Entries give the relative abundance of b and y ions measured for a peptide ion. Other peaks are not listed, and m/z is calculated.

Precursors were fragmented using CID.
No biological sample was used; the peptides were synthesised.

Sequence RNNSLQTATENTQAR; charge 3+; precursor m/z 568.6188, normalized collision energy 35
175.119:8 (y1)
246.156:23 (y2)
293.159:8 (b5 2+)
357.188:15 (b6 2+)
374.215:31 (y3)
407.712:38 (b7 2+)
410.201:31 (y7 2+)
443.230:69 (b8 2+)
445.720:8 (y8 2+)
472.226:15 (b4)
475.262:46 (y4)
493.754:69 (b9 2+)
496.244:31 (y9 2+)
558.276:100 (b10 2+)
560.273:85 (y10 2+)
585.310:31 (b5)
589.305:62 (y5)
615.297:38 (b11 2+)
665.821:31 (b12 2+)
713.369:38 (b6)
718.348:46 (y6)
729.850:62 (b13 2+)
765.369:38 (b14 2+)
814.417:15 (b7)
819.396:92 (y7)
885.454:23 (b8)
890.433:8 (y8)
991.480:8 (y9)

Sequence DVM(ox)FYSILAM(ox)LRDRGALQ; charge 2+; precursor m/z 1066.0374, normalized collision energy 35
544.320:100 (y5)
993.003:33 (b17 2+)
1008.524:67 (y17 2+)
1587.755:33 (b13)

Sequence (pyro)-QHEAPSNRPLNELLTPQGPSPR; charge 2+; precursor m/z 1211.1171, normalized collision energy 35
378.141:4 (b3)
449.178:6 (b4)
456.257:2 (y4)
513.278:3 (y5)
546.231:1 (b5)
678.818:5 (b12 2+)
735.360:2 (b13 2+)
738.389:24 (y7)
747.306:3 (b7)
837.968:3 (y15 2+)
839.437:10 (y8)
894.989:4 (y16 2+)
903.407:10 (b8)
938.505:3 (y17 2+)
952.521:8 (y9)
954.982:2 (b17 2+)
987.032:16 (y18 2+)
1000.460:7 (b9)
1022.550:100 (y19 2+)
1065.605:20 (y10)
1087.072:3 (y20 2+)
1113.544:3 (b10)
1194.648:11 (y11)
1227.587:3 (b11)
1308.691:5 (y12)
1356.629:13 (b12)
1421.775:1 (y13)
1469.713:3 (b13)
1518.828:29 (y14)
1582.797:7 (b14)
1683.845:7 (b15)
1908.956:3 (b17)
1965.978:2 (b18)

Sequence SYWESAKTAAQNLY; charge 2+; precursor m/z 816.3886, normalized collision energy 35
295.165:1 (y2)
409.208:4 (y3)
537.267:4 (y4)
598.301:1 (y11 2+)
608.304:7 (y5)
612.288:3 (b11 2+)
653.257:6 (b5)
669.310:21 (b12 2+)
679.341:3 (y6)
691.341:1 (y12 2+)
724.294:6 (b6)
725.852:100 (b13 2+)
772.873:3 (y13 2+)
780.389:6 (y7)
852.389:3 (b7)
908.484:5 (y8)
953.436:4 (b8)
979.521:6 (y9)
1024.473:13 (b9)
1066.553:2 (y10)
1095.510:9 (b10)
1223.569:11 (b11)
1337.612:3 (b12)

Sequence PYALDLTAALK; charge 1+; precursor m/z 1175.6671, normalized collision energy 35
332.160:8 (b3)
402.271:14 (y4)
445.245:24 (b4)
503.319:20 (y5)
560.271:100 (b5)
616.403:61 (y6)
673.356:27 (b6)
731.430:22 (y7)
774.403:18 (b7)
844.514:10 (y8)
845.440:45 (b8)
915.551:14 (y9)
916.477:94 (b9)
1029.562:20 (b10)

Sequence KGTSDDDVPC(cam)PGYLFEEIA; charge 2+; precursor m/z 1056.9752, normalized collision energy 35
604.257:3 (b6)
608.293:2 (y5)
696.790:1 (b13 2+)
719.284:6 (b7)
721.377:4 (y6)
753.332:2 (b14 2+)
818.353:100 (b8)
826.867:2 (b15 2+)
884.440:2 (y7)
891.388:8 (b16 2+)
915.405:3 (b9)
941.461:2 (y8)
955.909:58 (b17 2+)
1012.451:65 (b18 2+)
1038.514:30 (y9)
1075.436:36 (b10)
1172.489:2 (b11)
1198.545:2 (y10)
1229.510:3 (b12)
1295.598:69 (y11)
1392.574:15 (b13)
1394.666:7 (y12)
1505.658:10 (b14)
1652.726:5 (b15)
1781.769:2 (b16)

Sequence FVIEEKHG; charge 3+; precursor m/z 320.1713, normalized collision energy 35
213.098:3 (y2)
235.622:15 (y4 2+)
247.144:16 (b2)
300.143:1 (y5 2+)
356.685:100 (y6 2+)
360.228:2 (b3)
406.219:37 (y7 2+)
470.236:4 (y4)
489.271:3 (b4)
599.278:3 (y5)